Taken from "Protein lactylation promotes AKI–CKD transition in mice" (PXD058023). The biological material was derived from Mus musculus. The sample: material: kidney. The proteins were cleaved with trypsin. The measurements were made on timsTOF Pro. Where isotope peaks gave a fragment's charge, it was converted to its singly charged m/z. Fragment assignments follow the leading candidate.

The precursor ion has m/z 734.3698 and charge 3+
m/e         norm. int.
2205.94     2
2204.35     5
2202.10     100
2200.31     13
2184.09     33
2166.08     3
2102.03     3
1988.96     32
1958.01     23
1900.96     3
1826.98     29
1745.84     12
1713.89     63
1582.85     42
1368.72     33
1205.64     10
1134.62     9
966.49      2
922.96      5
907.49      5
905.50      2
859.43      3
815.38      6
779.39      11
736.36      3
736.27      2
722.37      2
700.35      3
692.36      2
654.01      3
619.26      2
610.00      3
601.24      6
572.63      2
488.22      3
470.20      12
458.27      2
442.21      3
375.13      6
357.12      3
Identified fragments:
| m/z | ion |
|---|---|
| 779.39 | y7+ |
| 907.49 | y8+ +K |
| 1134.62 | y10+ +QV |
| 1205.64 | y11+ +A |
| 1368.72 | y12+ +Y |
| 1582.85 | y13+ +K(hib) |
| 1713.89 | y14+ +M |
| 1826.98 | y15+ +L |
| 1958.01 | y16+ +M |
| 375.13 | b3+ +ENM |
| 488.22 | b4+ +L |
| 619.26 | b5+ +M |
| 357.12 | b3-H2O+ |
| 470.20 | b4-H2O+ |
| 601.24 | b5-H2O+ |
| 815.38 | b6-H2O+ |
Rank 1: ENMLMK(hib)YAQVKPDGTYVK
Confidence in the match: 90%
Precursor error: -1.5 ppm
Observed mass: 2200.088 Da